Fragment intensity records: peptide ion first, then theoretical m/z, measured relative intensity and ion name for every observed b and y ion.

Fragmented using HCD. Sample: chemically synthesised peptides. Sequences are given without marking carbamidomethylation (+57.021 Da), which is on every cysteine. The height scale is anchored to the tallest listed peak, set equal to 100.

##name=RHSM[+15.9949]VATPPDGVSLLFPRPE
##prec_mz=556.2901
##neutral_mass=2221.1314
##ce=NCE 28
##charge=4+
# peak_mz;rel_int;label
245.113;5.3;y2
249.637;4.5;y4(2+)
264.621;4.9;b4(2+)
294.167;2.2;b2
314.155;11.0;b5(2+)
323.171;6.3;y5(2+)
349.674;7.8;b6(2+)
370.178;1.0;b10(3+)
389.185;5.1;b11(3+)
400.198;13.8;b7(2+)
401.214;4.4;y3
422.208;2.2;b12(3+)
448.724;4.5;b8(2+)
451.219;5.0;b13(3+)
497.250;1.3;b9(2+)
498.267;100.0;y4
528.235;4.6;b4
554.764;8.0;b10(2+)
583.275;33.3;b11(2+)
627.303;6.5;b5
632.809;14.4;b12(2+)
645.336;90.5;y5
676.325;21.0;b13(2+)
698.340;13.4;b6
712.383;7.0;y13(2+)
732.867;5.1;b14(2+)
758.420;60.0;y6
762.906;1.4;y14(2+)
789.409;4.3;b15(2+)
799.388;53.7;b7
871.504;9.2;y7
958.536;17.1;y8
1165.542;4.4;b11
//

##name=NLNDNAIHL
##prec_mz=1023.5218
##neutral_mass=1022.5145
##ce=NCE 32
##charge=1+
# peak_mz;rel_int;label
228.134;11.0;b2
269.161;100.0;y2
342.177;2.3;b3
382.245;19.4;y3
453.282;3.8;y4
457.204;5.9;b4
567.325;11.4;y5
571.247;7.4;b5
642.284;56.5;b6
682.352;3.8;y6
755.368;8.8;b7
796.395;5.2;y7
892.427;22.6;b8
//

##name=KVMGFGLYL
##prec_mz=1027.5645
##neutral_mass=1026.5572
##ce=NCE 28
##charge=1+
# peak_mz;rel_int;label
295.165;9.9;y2
359.211;7.6;b3
416.233;6.6;b4
563.301;63.4;b5
612.339;2.9;y5
620.323;19.5;b6
733.407;100.0;b7
800.401;17.3;y7
896.470;95.0;b8
899.470;3.5;y8
//

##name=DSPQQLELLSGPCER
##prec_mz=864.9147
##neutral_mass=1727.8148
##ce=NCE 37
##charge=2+
# peak_mz;rel_int;label
175.119;22.6;y1
203.066;2.1;b2
300.119;0.8;b3
304.162;4.5;y2
428.178;9.2;b4
464.192;1.9;y3
556.236;10.1;b5
561.245;22.3;y4
618.266;60.0;y5
669.320;7.3;b6
705.298;100.0;y6
763.885;2.4;y13(2+)
798.363;3.6;b7
818.383;66.5;y7
911.447;2.7;b8
931.467;63.3;y8
1024.531;0.8;b9
1060.509;77.0;y9
1173.593;55.2;y10
1301.652;30.6;y11
1429.710;4.6;y12
//

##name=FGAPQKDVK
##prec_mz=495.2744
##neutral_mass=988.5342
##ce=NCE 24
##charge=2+
# peak_mz;rel_int;label
147.113;13.6;y1
205.097;24.5;b2
246.181;100.0;y2
276.134;17.0;b3
357.711;18.9;y6(2+)
361.208;1.7;y3
372.687;0.9;b7(2+)
373.187;0.9;b4
393.229;14.2;y7(2+)
421.740;11.4;y8(2+)
489.303;1.8;y4
501.246;1.0;b5
617.362;0.9;y5
629.341;2.7;b6
714.414;38.1;y6
744.367;92.5;b7
785.452;5.2;y7
842.473;6.6;y8
843.436;16.4;b8
//

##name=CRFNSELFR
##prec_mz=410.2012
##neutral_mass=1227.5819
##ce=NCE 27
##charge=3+
# peak_mz;rel_int;label
159.073;2.5;b2(2+)
175.119;32.5;y1
218.139;5.0;y3(2+)
289.629;6.5;b4(2+)
317.139;13.4;b2
322.187;60.4;y2
333.145;5.5;b5(2+)
435.271;100.0;y3
464.207;13.7;b3
564.314;21.7;y4
578.250;37.2;b4
651.346;17.4;y5
665.282;23.7;b5
794.325;14.8;b6
//

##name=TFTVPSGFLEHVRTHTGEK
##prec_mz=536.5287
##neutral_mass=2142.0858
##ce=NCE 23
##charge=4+
# peak_mz;rel_int;label
147.113;2.0;y1
249.123;16.6;b2
350.171;3.2;b3
434.225;1.3;y4
436.234;1.4;y11(3+)
524.944;1.5;b14(3+)
533.274;4.8;y14(3+)
565.625;100.0;y15(3+)
598.648;9.3;y16(3+)
623.320;1.3;b17(3+)
632.331;9.0;y17(3+)
633.324;2.1;b6
653.847;1.5;y11(2+)
672.331;3.7;y6
681.353;3.8;y18(3+)
755.892;3.4;y13(2+)
799.408;3.7;y14(2+)
847.934;27.8;y15(2+)
//

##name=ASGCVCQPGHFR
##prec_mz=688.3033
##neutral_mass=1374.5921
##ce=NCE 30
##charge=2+
# peak_mz;rel_int;label
159.076;4.7;b2
175.119;9.4;y1
322.187;12.9;y2
376.129;12.4;b4
451.208;4.5;y7(2+)
459.246;6.1;y3
475.197;9.1;b5
500.743;5.2;y8(2+)
516.268;6.7;y4
580.758;7.2;y9(2+)
609.269;22.8;y10(2+)
613.320;100.0;y5
635.228;3.7;b6
652.785;18.6;y11(2+)
741.379;24.5;y6
763.286;5.5;b7
901.410;75.7;y7
1000.478;34.4;y8
1054.419;5.3;b10
1160.509;4.1;y9
1201.488;2.8;b11
1217.530;7.5;y10
//

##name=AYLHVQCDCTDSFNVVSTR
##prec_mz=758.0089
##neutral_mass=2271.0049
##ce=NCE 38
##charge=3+
# peak_mz;rel_int;label
175.119;32.3;y1
235.108;25.6;b2
276.167;10.8;y2
356.692;2.4;b6(2+)
363.199;60.8;y3
462.267;100.0;y4
485.251;50.6;b4
494.221;7.0;b8(2+)
561.336;47.4;y5
584.319;42.7;b5
675.378;84.7;y6
712.378;35.6;b6
822.447;38.4;y7
872.408;10.8;b7
909.479;53.6;y8
987.435;28.3;b8
1024.506;35.2;y9
1125.553;18.9;y10
1147.466;4.8;b9
1285.584;2.1;y11
1450.573;2.0;b12
//

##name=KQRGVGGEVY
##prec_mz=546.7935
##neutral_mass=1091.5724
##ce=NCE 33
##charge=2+
# peak_mz;rel_int;label
182.081;43.1;y1
257.161;0.7;b2
281.150;16.6;y2
285.180;0.7;b5(2+)
313.690;0.7;b6(2+)
342.201;4.5;b7(2+)
406.722;75.0;b8(2+)
413.262;3.8;b3
456.257;54.9;b9(2+)
467.214;1.4;y4
470.283;1.4;b4
569.352;9.4;b5
626.373;5.5;b6
683.395;9.3;b7
812.437;100.0;b8
836.426;5.3;y8
911.506;23.3;b9
964.485;9.1;y9
//